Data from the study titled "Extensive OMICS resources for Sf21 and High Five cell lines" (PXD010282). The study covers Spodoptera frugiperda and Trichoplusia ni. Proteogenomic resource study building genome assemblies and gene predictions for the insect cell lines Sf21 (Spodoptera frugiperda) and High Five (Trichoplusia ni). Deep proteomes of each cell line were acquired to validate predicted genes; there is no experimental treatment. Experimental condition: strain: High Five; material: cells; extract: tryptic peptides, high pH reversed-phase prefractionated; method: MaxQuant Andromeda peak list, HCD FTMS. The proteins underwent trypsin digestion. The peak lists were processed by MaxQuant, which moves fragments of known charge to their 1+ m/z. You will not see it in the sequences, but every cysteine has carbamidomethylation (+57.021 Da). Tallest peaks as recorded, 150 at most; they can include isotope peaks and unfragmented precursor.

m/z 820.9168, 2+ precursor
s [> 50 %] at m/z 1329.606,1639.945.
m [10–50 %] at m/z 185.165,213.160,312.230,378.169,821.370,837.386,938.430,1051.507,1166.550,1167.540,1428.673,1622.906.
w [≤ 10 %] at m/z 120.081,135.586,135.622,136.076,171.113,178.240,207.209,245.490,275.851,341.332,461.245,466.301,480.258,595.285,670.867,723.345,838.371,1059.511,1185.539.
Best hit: IVVYDITNQDTFGR
Conf.: confident, 99%
Mods: none; Monoisotopic mass: 1639.8206 Da; Bonds covered: 9 of 13; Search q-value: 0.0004; Specificity: one end was not made by the enzyme
Interpreted peaks: 480.258 is y4, 595.285 is y5, 723.345 is y6, 837.386 is y7, 938.430 is y8, 1051.507 is y9, 1166.550 is y10, 1329.606 is y11, 1428.673 is y12, 213.160 is b2, 312.230 is b3, 185.165 is a2, 378.169 is int. VYD, 120.081 is F immonium, 136.076 is Y immonium